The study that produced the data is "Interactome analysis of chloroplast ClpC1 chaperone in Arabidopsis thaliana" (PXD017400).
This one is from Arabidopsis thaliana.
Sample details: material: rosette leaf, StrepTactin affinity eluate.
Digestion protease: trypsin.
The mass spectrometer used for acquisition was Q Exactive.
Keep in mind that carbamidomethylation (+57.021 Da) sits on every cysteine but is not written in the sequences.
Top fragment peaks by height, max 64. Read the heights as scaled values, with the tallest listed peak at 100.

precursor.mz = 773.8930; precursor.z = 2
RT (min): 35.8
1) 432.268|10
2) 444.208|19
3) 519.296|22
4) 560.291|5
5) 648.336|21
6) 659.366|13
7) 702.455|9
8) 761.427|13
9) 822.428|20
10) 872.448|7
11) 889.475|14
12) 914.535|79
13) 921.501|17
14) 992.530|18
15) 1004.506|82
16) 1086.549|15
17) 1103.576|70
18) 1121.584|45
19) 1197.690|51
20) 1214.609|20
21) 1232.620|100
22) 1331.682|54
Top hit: TNVEVDQIESWVK - secure
Matched intensity: 64%
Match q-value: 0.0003
Order not shown by the fragments: T1-N2, W11-K13
Explained peaks:
- 432.27: y3
- 519.30: y4
- 648.34: y5
- 761.43: y6
- 889.48: y7
- 1004.51: y8
- 1103.58: y9
- 1232.62: y10
- 1331.68: y11
- 444.21: b4
- 872.45: y7-NH3
- 1086.55: y9-NH3
- 1214.61: y10-H2O